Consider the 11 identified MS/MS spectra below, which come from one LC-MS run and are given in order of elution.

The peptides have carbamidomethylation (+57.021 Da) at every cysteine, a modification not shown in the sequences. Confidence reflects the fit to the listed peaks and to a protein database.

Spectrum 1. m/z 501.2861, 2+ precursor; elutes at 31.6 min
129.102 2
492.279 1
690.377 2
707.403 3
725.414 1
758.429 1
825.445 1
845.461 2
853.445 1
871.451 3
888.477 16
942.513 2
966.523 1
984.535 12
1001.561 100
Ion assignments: 492.279 = precursor-H2O^2 | 690.377 = b6-NH3 | 707.403 = b6 | 758.429 = y6 | 845.461 = y7 | 853.445 = b7-NH3 | 1001.561 = precursor
Proposed peptide: RSHLGRYL (0.90)

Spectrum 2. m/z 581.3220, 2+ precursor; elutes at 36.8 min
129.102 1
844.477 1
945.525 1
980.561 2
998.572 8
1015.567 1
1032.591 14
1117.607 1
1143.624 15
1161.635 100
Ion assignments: 980.561 = b8 | 1015.567 = y8-NH3 | 1032.591 = y8 | 1161.635 = precursor
Proposed peptide: EPIRNRITY (0.90)

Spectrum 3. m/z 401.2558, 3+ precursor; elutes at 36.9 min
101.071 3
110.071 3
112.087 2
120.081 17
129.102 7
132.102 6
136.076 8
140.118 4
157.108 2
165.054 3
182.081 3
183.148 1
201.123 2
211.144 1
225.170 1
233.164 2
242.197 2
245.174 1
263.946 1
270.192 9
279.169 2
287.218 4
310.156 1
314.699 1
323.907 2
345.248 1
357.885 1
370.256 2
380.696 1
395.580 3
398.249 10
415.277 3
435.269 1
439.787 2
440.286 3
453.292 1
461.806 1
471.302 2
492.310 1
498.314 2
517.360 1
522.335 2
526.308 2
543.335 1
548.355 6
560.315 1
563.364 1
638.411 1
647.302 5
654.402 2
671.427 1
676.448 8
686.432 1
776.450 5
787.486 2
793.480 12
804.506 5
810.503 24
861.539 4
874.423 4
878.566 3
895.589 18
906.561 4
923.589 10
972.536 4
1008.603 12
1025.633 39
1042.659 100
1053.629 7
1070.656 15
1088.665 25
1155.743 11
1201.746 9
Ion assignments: 101.071 = imm(Q) | 112.087 = imm(R-NH3) | 120.081 = imm(F) | 132.102 = y1 | 242.197 = a2 | 270.192 = b2 | 279.169 = y2 | 370.256 = a3 | 395.580 = precursor-NH3^3 | 398.249 = b3 | 453.292 = b7-H2O^2 | 498.314 = a4 | 526.308 = b4 | 548.355 = y4 | 654.402 = b5 | 676.448 = y5 | 787.486 = y6-NH3 | 793.480 = b6-NH3 | 804.506 = y6 | 810.503 = b6 | 895.589 = a7 | 906.561 = b7-NH3 | 923.589 = b7 | 1042.659 = a8 | 1053.629 = b8-NH3 | 1070.656 = b8 | 1201.746 = precursor
Proposed peptide: RLQQKRLFL (0.99)

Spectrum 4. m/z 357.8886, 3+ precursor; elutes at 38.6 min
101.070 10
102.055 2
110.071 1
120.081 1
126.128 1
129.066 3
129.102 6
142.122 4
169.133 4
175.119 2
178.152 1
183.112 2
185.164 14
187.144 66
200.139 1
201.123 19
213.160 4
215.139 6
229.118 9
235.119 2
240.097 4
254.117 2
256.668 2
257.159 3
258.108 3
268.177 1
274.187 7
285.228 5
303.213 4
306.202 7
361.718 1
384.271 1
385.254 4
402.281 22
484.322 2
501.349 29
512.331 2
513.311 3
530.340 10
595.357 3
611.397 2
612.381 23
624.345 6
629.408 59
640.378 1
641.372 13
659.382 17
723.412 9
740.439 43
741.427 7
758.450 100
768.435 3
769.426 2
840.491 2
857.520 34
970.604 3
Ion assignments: 101.070 = imm(Q) | 102.055 = imm(E) | 185.164 = int LV-CO | 187.144 = a2 | 201.123 = int VE-CO | 213.160 = int LV | 215.139 = b2 | 229.118 = int VE | 240.097 = int EQ-H2O | 257.159 = y2-NH3 | 258.108 = int EQ | 274.187 = y2 | 384.271 = y3-H2O | 385.254 = y3-NH3 | 402.281 = y3 | 484.322 = y4-NH3 | 501.349 = y4 | 512.331 = int QVKR | 612.381 = y5-NH3 | 629.408 = y5 | 740.439 = y6-H2O | 741.427 = y6-NH3 | 758.450 = y6 | 840.491 = y7-NH3 | 857.520 = y7 | 970.604 = y8
Proposed peptide: TLVEQVKRV (0.99)

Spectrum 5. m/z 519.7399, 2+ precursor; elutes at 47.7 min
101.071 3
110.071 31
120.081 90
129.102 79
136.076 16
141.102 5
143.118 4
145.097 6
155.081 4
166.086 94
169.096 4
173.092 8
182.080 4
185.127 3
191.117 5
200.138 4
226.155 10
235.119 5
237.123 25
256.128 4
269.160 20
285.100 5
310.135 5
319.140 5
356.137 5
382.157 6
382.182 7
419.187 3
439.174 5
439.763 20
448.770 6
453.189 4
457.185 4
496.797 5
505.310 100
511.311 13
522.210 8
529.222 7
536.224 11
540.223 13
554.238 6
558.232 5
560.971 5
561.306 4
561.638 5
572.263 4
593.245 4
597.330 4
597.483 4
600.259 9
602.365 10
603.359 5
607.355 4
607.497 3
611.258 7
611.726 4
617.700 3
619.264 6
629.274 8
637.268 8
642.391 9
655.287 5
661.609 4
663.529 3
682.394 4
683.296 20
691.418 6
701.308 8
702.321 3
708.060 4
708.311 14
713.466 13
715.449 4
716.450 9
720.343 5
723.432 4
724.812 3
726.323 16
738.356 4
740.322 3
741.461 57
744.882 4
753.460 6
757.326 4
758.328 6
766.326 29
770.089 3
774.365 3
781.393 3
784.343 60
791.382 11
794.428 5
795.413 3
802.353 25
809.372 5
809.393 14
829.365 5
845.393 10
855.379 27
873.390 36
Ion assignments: 110.071 = imm(H) | 120.081 = imm(F) | 166.086 = y1 | 237.123 = y2 | 356.137 = int HM[+15.9949]A | 382.157 = int PHM[+15.9949] | 453.189 = int PHM[+15.9949]A | 457.185 = int HM[+15.9949]AT | 529.222 = b4 | 554.238 = int PHM[+15.9949]AT | 572.263 = a5 | 600.259 = b5 | 655.287 = int PHM[+15.9949]ATT | 683.296 = b6-H2O | 701.308 = b6 | 738.356 = b7-CH4SO | 784.343 = b7-H2O | 802.353 = b7 | 809.393 = b8-CH4SO | 845.393 = a8 | 855.379 = b8-H2O | 873.390 = b8
Proposed peptide: FPHM[+15.9949]ATTAF (0.99)

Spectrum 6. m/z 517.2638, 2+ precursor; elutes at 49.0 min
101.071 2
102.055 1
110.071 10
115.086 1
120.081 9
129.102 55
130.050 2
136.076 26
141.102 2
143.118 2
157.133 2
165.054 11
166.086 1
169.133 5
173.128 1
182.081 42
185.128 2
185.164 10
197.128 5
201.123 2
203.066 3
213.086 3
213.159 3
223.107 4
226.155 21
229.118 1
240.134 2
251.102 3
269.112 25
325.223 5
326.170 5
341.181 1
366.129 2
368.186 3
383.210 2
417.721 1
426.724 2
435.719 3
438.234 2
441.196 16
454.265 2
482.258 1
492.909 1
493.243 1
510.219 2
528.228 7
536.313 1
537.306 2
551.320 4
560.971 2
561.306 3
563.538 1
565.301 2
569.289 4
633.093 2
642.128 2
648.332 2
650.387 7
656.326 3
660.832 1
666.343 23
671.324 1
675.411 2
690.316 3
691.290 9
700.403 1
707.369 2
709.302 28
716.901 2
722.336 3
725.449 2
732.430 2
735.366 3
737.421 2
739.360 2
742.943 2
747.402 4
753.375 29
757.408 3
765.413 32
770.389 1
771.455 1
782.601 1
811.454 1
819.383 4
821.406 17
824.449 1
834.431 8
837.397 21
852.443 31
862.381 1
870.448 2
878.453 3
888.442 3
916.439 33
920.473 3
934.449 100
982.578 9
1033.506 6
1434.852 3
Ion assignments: 136.076 = imm(Y) | 169.133 = a2 | 182.081 = y1 | 197.128 = b2 | 201.123 = int DL-CO | 203.066 = int DS | 213.086 = int PD | 226.155 = int PK | 229.118 = int DL | 251.102 = y2-H2O | 269.112 = y2 | 325.223 = b3 | 326.170 = int PDL | 341.181 = int KPD | 366.129 = y3-H2O | 383.210 = b7^2 | 417.721 = b8-H2O^2 | 426.724 = b8^2 | 438.234 = int PKPD | 441.196 = int PDLD | 454.265 = int KPDL | 528.228 = int PDLDS | 537.306 = b5 | 551.320 = int PKPDL | 650.387 = b6 | 666.343 = int PKPDLD | 691.290 = y6-H2O | 709.302 = y6 | 737.421 = a7 | 747.402 = b7-H2O | 765.413 = b7 | 819.383 = y7-H2O | 824.449 = a8 | 834.431 = b8-H2O | 837.397 = y7 | 852.443 = b8 | 916.439 = y8-H2O | 934.449 = y8
Proposed peptide: VPKPDLDSY (0.99)

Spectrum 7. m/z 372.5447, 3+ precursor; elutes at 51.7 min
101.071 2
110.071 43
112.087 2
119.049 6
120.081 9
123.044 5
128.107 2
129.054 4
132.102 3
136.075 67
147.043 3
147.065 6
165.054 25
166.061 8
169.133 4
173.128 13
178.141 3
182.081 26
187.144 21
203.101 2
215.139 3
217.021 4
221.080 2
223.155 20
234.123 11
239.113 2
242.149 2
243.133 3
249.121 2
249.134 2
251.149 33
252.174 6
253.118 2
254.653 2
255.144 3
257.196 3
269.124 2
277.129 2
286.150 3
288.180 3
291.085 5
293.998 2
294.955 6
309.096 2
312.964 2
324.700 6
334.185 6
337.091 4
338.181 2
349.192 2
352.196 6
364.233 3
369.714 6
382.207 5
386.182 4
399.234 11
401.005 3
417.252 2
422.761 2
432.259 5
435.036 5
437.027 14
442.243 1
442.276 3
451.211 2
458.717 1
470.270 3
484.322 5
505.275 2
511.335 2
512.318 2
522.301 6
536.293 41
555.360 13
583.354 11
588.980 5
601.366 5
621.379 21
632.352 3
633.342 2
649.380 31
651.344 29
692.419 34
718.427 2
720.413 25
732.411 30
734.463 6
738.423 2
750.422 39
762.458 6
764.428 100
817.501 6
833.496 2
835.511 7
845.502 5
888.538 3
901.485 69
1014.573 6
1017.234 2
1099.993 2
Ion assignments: 110.071 = imm(H) | 112.087 = imm(R-NH3) | 136.075 = imm(Y) | 182.081 = y1 | 187.144 = a2 | 215.139 = b2 | 223.155 = int LH-CO | 243.133 = int LE | 251.149 = int LH | 253.118 = y2 | 286.150 = int ER | 334.185 = b3-H2O | 352.196 = b3 | 364.233 = int LHL | 399.234 = int LER | 432.259 = b7^2 | 442.243 = y7-H2O^2 | 470.270 = int ERLA | 505.275 = y4-NH3 | 512.318 = int LERL | 522.301 = y4 | 536.293 = int HLER | 633.342 = y5-H2O | 651.344 = y5 | 732.411 = b6-H2O | 750.422 = b6 | 764.428 = y6 | 845.502 = b7-H2O | 901.485 = y7 | 1014.573 = y8
Proposed peptide: TLHLERLAY (0.99)

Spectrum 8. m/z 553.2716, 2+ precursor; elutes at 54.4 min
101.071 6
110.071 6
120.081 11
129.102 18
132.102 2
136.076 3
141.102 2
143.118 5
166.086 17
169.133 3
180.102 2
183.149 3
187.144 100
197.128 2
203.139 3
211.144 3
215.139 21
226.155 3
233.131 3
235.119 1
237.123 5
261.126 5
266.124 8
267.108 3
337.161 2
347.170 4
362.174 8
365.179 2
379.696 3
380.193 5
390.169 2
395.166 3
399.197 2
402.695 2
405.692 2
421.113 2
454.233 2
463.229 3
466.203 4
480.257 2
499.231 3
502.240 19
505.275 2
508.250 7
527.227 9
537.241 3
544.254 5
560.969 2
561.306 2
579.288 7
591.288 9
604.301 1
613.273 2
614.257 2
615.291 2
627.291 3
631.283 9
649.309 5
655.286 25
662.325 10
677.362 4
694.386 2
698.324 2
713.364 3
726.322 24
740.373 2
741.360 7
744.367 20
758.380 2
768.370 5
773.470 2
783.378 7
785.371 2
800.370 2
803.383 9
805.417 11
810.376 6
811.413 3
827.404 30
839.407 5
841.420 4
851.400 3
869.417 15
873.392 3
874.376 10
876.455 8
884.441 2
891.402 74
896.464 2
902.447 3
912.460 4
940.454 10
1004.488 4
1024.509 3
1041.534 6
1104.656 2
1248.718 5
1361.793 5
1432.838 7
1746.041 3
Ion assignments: 101.071 = imm(Q) | 110.071 = imm(H) | 120.081 = imm(F) | 166.086 = y1 | 187.144 = a2 | 197.128 = b2-H2O | 215.139 = b2 | 233.131 = int LM[+15.9949]-CO | 237.123 = y2 | 261.126 = int LM[+15.9949] | 266.124 = int HQ | 267.108 = int EH | 337.161 = int HQA | 347.170 = y3-H2O | 362.174 = b3 | 365.179 = y3 | 380.193 = int LEH | 390.169 = int M[+15.9949]LE | 395.166 = int EHQ | 466.203 = int EHQA | 502.240 = y4 | 508.250 = int LEHQ | 527.227 = int M[+15.9949]LEH | 604.301 = b5 | 613.273 = y5-H2O | 614.257 = y5-NH3 | 631.283 = y5 | 677.362 = b6-CH4SO | 713.364 = a6 | 741.360 = b6 | 744.367 = y6 | 805.417 = b7-CH4SO | 827.404 = y7-CH4SO | 841.420 = a7 | 851.400 = b7-H2O | 869.417 = b7 | 873.392 = y7-H2O | 874.376 = y7-NH3 | 876.455 = b8-CH4SO | 891.402 = y7 | 912.460 = a8 | 940.454 = b8 | 1004.488 = y8
Proposed peptide: TLM[+15.9949]LEHQAF (0.99)

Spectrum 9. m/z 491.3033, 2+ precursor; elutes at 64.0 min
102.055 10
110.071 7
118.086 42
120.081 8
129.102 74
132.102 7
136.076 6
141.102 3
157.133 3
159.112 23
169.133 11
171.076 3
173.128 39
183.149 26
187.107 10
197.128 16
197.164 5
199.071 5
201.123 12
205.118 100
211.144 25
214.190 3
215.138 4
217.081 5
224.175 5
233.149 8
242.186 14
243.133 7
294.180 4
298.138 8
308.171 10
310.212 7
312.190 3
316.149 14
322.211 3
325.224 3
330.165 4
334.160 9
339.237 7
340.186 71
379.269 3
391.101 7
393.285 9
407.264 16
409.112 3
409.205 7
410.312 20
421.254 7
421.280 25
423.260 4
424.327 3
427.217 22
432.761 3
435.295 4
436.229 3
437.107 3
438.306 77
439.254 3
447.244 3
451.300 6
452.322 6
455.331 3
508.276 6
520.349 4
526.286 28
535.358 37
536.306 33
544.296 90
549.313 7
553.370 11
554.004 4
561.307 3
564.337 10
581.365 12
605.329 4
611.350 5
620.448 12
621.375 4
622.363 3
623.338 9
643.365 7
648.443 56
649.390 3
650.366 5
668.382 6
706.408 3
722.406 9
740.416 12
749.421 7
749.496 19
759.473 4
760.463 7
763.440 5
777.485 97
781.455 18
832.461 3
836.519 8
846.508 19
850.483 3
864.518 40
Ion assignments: 102.055 = imm(E) | 118.086 = y1 | 169.133 = int PV-CO | 187.107 = y2-H2O | 197.128 = int PV | 199.071 = int ES-H2O | 205.118 = y2 | 211.144 = b4-NH3^2 | 214.190 = a2 | 215.138 = int LE-CO | 217.081 = int ES | 224.175 = b2-H2O | 242.186 = b2 | 243.133 = int LE | 294.180 = int PVP | 310.212 = int LPV | 316.149 = y3-H2O | 322.211 = b3-NH3 | 330.165 = int LES | 334.160 = y3 | 339.237 = b3 | 340.186 = int PLE | 407.264 = int LPVP | 410.312 = a4 | 421.280 = b4-NH3 | 427.217 = int PLES | 432.761 = b8^2 | 438.306 = b4 | 439.254 = int VPLE | 447.244 = y4 | 526.286 = y5-H2O | 535.358 = b5 | 536.306 = int PVPLE | 544.296 = y5 | 620.448 = a6 | 623.338 = int PVPLES | 643.365 = y6 | 648.443 = b6 | 722.406 = y7-H2O | 740.416 = y7 | 759.473 = b7-H2O | 760.463 = b7-NH3 | 777.485 = b7 | 836.519 = a8 | 846.508 = b8-H2O | 864.518 = b8
Proposed peptide: KLPVPLESV (0.99)

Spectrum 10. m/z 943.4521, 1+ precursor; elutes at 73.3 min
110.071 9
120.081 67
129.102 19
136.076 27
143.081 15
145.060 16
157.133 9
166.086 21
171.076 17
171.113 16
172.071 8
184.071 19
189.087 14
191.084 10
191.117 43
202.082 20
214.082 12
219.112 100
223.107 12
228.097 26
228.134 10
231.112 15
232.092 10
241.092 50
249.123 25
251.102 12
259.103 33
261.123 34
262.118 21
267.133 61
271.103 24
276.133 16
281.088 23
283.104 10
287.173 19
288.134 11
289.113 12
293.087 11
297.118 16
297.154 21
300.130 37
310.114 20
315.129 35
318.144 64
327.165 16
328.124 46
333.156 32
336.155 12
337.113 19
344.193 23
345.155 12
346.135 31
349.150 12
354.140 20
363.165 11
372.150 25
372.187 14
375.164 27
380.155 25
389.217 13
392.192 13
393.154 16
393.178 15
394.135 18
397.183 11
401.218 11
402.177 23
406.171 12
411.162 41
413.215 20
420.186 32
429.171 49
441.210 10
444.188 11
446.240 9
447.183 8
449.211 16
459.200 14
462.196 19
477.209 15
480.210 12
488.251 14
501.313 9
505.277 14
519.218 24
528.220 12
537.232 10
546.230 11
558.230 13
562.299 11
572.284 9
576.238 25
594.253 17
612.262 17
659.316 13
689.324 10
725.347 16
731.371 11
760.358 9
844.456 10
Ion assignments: 120.081 = imm(F) | 166.086 = y1 | 184.071 = int GGS-H2O | 191.117 = a2 | 202.082 = int GGS | 214.082 = int SGS-H2O | 219.112 = b2 | 228.134 = int IGG | 232.092 = int SGS | 249.123 = y2-H2O | 259.103 = int GGSG | 267.133 = y2 | 289.113 = int GSGS | 336.155 = y3-H2O | 389.217 = b4 | 393.178 = y4-H2O | 446.240 = b5 | 480.210 = y5-H2O | 537.232 = y6-H2O | 572.284 = b7-H2O | 594.253 = y7-H2O | 612.262 = y7 | 659.316 = b8-H2O | 725.347 = y8 | 760.358 = b9-H2O
Proposed peptide: FAIGGSGSTF (0.99)

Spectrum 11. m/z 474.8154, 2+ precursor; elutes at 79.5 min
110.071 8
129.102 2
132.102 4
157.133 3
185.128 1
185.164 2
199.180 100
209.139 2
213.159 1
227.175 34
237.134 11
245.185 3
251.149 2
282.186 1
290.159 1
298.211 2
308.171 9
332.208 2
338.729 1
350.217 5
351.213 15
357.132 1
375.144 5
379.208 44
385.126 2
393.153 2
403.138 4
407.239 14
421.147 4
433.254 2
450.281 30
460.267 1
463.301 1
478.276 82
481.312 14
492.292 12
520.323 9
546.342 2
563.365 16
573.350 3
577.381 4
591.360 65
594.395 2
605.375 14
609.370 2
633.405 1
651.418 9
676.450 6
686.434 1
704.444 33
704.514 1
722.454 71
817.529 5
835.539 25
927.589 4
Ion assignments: 110.071 = imm(H) | 132.102 = y1 | 157.133 = int LA-CO | 185.128 = int LA | 185.164 = int VL-CO | 199.180 = a2 | 209.139 = int HV-CO | 213.159 = int VL | 227.175 = b2 | 237.134 = int HV | 245.185 = y2 | 251.149 = int LH | 298.211 = b3 | 308.171 = int GLH | 350.217 = int LHV | 379.208 = int AGLH | 407.239 = int GLHV | 463.301 = y4-H2O | 481.312 = y4 | 577.381 = a6 | 594.395 = y5 | 605.375 = b6 | 651.418 = y6 | 676.450 = a7 | 686.434 = b7-H2O | 704.444 = b7 | 722.454 = y7 | 817.529 = b8 | 835.539 = y8
Proposed peptide: LLAGLHVLL (0.99)

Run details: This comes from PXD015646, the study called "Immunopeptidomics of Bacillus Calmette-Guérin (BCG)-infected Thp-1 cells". Data were acquired on peptides that had not been treated with a protease. Measured on Orbitrap Fusion Lumos.